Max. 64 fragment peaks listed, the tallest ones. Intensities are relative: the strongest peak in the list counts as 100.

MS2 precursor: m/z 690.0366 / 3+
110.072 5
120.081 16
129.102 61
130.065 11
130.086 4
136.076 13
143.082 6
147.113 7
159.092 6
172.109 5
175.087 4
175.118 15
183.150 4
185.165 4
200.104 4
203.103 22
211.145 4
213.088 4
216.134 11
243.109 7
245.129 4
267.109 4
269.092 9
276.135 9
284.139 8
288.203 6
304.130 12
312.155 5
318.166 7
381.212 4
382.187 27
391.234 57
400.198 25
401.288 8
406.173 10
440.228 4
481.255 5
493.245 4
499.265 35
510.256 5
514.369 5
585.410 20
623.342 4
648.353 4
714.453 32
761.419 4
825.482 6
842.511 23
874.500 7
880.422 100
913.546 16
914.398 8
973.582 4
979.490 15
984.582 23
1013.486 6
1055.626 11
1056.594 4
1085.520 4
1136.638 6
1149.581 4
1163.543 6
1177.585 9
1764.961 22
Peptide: TW(ox)GGRPENVAAAQEALLLR [70%] / something else [30%]
Peak labels:
ion	m/z
imm W	159.092
y1	175.118
a2	276.135
y2	288.203
b2	304.130
y3	401.288
internal-GRPE	440.228
y4	514.369
y5	585.410
y6	714.453
y7-NH3	825.482
y7	842.511
y8	913.546
b8	914.398
y9	984.582
b9	1013.486
y10	1055.626
y17	1764.961

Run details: Taxon: Brachypodium distachyon. The sample: material: leaf; health: healthy; extract: co-immunoprecipitation eluate, in-gel trypsin digest. Digestion: trypsin. The experiment used Q Exactive HF as its mass spectrometer. Charge deconvolution was applied to those fragments whose charge was readable.